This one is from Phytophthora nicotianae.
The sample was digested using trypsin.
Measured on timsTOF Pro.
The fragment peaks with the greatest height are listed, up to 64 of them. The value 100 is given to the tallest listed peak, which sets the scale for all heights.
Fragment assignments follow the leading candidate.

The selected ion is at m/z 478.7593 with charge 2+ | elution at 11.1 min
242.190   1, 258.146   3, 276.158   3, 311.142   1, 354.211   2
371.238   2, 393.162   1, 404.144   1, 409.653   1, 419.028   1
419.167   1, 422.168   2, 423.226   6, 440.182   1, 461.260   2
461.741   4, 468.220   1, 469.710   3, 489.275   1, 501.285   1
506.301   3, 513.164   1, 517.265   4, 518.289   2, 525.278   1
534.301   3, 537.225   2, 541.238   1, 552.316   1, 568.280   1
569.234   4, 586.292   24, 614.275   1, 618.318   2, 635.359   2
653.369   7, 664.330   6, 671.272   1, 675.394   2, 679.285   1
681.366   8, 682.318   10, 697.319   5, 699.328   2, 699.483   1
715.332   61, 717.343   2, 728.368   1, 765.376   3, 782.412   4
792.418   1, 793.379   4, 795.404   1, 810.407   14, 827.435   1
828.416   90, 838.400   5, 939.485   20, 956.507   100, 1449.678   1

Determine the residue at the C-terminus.
K, that is, lysine.

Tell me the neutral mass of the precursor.
955.504 Da [(m/z − 1.00728) × 2].

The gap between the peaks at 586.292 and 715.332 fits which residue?
The match is glutamate (E): gap 129.040, residue mass 129.043.

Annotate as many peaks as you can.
{"276.158": "y2 +EK", "423.226": "y3 +F", "586.292": "y4 +Y", "715.332": "y5 +E", "828.416": "y6 +L", "242.190": "b2 +KL", "371.238": "b3 +E", "534.301": "b4 +Y", "681.366": "b5 +F", "810.407": "b6 +E", "258.146": "y2-H2O", "568.280": "y4-H2O", "697.319": "y5-H2O", "354.211": "b3-NH3", "517.265": "b4-NH3", "664.330": "b5-NH3", "793.379": "b6-NH3", "506.301": "a4", "653.369": "a5", "782.412": "a6", "311.142": "int. YF", "440.182": "int. EYF"}

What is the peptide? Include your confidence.
KLEYFEK 0.99

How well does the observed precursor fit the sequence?
The error is +2.7 ppm relative to the theoretical m/z of 478.7580.

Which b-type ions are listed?
b2, b3, b4, b5 and b6.